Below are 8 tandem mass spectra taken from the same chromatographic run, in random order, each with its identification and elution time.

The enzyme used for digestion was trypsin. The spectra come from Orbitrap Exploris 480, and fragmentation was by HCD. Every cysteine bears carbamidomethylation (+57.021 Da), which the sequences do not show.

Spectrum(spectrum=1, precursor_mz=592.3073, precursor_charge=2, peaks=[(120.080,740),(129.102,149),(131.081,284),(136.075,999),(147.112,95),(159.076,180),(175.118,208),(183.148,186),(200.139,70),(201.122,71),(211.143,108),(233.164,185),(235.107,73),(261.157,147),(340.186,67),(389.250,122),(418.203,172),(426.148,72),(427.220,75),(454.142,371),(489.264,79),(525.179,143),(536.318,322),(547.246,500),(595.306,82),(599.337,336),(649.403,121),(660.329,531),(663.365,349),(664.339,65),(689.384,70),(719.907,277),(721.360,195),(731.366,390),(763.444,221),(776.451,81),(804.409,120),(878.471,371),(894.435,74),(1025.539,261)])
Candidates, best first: {"SAFDNLFTLR": "99%"}
Matched peaks: 120.080 (imm F) | 878.471 (y7) | 536.318 (y4) | 131.081 (a2) | 1025.539 (y8) | 763.444 (y6) | 175.118 (y1) | 159.076 (b2) | 389.250 (y3) | 649.403 (y5)
tR = 95.4 min

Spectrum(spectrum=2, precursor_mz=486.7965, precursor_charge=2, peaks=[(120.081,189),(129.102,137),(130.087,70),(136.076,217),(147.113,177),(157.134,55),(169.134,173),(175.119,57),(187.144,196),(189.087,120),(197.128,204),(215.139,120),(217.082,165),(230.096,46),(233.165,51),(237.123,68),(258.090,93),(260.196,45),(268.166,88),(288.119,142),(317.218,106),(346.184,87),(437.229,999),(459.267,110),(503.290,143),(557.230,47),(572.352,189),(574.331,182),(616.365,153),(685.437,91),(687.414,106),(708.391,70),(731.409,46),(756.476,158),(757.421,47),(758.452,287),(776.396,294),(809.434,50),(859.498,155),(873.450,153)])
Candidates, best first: {"ITALALQSR": "99%"}
Matched peaks: 758.452 (y7) | 197.128 (b2-H2O) | 187.144 (a2) | 574.331 (y5) | 859.498 (y8) | 503.290 (y4) | 215.139 (b2) | 687.414 (y6) | 268.166 (b3-H2O) | 175.119 (y1)
Likely co-fragmented peptide: VPCIADGIK [z=2] - 147.113 (y1) | 260.196 (y2) | 317.218 (y3) | 616.365 (y6) | 776.396 (y7) | 873.450 (y8)
tR = 53.7 min

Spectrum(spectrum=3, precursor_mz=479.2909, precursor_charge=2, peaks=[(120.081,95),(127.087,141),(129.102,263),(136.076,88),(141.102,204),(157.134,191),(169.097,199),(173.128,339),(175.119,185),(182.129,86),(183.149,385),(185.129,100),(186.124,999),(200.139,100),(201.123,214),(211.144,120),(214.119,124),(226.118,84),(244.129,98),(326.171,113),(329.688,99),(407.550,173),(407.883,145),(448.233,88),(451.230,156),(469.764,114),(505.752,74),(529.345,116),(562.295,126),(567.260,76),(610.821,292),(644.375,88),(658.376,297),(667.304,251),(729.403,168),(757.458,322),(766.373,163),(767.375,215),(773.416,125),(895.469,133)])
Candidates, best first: {"TVVEGILAR": "99%"}
Matched peaks: 173.128 (a2) | 757.458 (y7) | 201.123 (b2) | 175.119 (y1) | 529.345 (y5)
tR = 60.6 min

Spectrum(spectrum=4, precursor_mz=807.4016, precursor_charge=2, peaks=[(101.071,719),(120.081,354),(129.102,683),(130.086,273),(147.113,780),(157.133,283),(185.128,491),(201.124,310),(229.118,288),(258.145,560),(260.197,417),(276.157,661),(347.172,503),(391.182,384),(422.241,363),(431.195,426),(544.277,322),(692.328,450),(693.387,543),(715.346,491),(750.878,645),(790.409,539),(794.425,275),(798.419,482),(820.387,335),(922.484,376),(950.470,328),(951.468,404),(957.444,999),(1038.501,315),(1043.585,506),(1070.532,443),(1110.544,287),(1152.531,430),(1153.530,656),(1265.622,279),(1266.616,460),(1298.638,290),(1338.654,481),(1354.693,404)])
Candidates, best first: {"IAMDLLHQGMIDEK": "99%"}
Matched peaks: 957.444 (y8) | 147.113 (y1) | 101.071 (imm Q) | 129.102 (y1-H2O) | 276.157 (y2) | 258.145 (y2-H2O) | 185.128 (b2) | 715.346 (y12²⁺) | 1338.654 (b12) | 692.328 (y6) | 1070.532 (y9) | 431.195 (b4) | 391.182 (y3) | 922.484 (b8) | 820.387 (y7) | 544.277 (b5) | 201.124 (internal DL-CO) | 1298.638 (y11) | 229.118 (internal DL) | 1110.544 (b10) | 157.133 (a2) | 794.425 (b7) | 130.086 (y1-NH3)
tR = 74.1 min

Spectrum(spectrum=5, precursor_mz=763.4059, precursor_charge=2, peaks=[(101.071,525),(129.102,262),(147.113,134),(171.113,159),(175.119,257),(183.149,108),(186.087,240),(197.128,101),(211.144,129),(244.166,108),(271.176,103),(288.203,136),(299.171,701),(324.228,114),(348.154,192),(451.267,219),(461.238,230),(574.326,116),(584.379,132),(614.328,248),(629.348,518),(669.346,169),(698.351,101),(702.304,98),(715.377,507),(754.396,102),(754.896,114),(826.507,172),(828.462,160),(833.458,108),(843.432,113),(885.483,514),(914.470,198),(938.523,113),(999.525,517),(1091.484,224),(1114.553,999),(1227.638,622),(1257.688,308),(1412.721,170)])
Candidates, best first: {"IGQLDNGLTYYIR": "99%"}
Matched peaks: 1114.553 (y9) | 299.171 (b3) | 1227.638 (y10) | 101.071 (imm Q) | 999.525 (y8) | 885.483 (y7) | 715.377 (y5) | 175.119 (y1) | 614.328 (y4) | 186.087 (internal GQ) | 451.267 (y3) | 1412.721 (y12) | 669.346 (y11-H2O²⁺) | 828.462 (y6) | 171.113 (b2) | 288.203 (y2) | 754.896 (precursor-NH3²⁺) | 271.176 (a3) | 754.396 (precursor-H2O²⁺) | 698.351 (b7)
tR = 83.5 min

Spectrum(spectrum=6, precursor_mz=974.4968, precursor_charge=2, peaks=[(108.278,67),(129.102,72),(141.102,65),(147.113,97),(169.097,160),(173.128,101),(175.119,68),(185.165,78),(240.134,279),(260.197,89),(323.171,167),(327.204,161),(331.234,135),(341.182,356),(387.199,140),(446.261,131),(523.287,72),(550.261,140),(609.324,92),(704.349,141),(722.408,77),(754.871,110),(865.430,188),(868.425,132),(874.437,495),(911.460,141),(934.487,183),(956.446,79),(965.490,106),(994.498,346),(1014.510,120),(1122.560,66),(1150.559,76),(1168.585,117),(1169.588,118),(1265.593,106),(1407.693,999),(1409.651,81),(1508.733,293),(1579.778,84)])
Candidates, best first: {"SIPAATPSTQPAYIYPDR": "99%"}
Matched peaks: 1407.693 (y12) | 874.437 (y16²⁺) | 341.182 (internal PAAT) | 994.498 (y8) | 1508.733 (y13) | 240.134 (internal PAA) | 865.430 (y16-H2O²⁺) | 169.097 (internal PA) | 704.349 (y12²⁺) | 387.199 (y3) | 550.261 (y4) | 754.871 (y13²⁺) | 965.490 (precursor-H2O²⁺) | 173.128 (a2) | 1579.778 (y14) | 523.287 (b6-H2O) | 175.119 (y1) | 141.102 (internal PA-CO)
tR = 69.8 min

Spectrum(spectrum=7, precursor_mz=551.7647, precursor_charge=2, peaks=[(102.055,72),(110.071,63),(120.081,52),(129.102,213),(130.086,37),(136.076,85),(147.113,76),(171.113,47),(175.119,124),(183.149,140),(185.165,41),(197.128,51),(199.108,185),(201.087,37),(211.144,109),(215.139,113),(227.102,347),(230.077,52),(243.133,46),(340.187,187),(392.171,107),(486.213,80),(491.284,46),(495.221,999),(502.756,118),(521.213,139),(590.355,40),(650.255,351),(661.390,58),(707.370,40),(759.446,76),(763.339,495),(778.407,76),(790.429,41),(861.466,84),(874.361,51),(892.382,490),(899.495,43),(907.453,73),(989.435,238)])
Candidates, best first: {"LPEIEEGCR": "99%"}
Matched peaks: 495.221 (y8²⁺) | 763.339 (y6) | 892.382 (y7) | 650.255 (y5) | 227.102 (internal PE) | 989.435 (y8) | 340.187 (b3) | 199.108 (internal PE-CO) | 183.149 (a2) | 521.213 (y4) | 175.119 (y1) | 211.144 (b2) | 392.171 (y3) | 486.213 (y8-H2O²⁺) | 102.055 (imm E)
Likely co-fragmented peptide: ELAEAVGSTVK [z=2] - 147.113 (y1) | 243.133 (b2) | 491.284 (y5) | 661.390 (y7) | 790.429 (y8) | 861.466 (y9)
tR = 48.7 min

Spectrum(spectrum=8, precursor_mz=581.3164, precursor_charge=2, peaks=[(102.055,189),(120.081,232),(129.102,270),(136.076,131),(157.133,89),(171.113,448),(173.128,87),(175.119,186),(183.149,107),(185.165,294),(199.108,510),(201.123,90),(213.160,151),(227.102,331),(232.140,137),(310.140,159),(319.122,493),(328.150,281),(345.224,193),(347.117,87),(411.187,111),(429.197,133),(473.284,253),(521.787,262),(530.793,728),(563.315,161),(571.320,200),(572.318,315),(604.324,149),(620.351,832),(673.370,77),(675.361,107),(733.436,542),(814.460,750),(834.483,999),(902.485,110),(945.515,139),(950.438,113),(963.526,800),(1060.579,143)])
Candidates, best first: {"TPETLFQLGR": "99%"}
Matched peaks: 834.483 (y7) | 620.351 (y5) | 963.526 (y8) | 530.793 (y9²⁺) | 733.436 (y6) | 199.108 (b2) | 171.113 (a2) | 227.102 (internal PE) | 328.150 (b3) | 521.787 (y9-H2O²⁺) | 473.284 (y4) | 120.081 (imm F) | 345.224 (y3) | 102.055 (imm E) | 175.119 (y1) | 310.140 (b3-H2O) | 1060.579 (y9) | 945.515 (y8-H2O) | 232.140 (y2) | 429.197 (b4) | 411.187 (b4-H2O)
tR = 74.2 min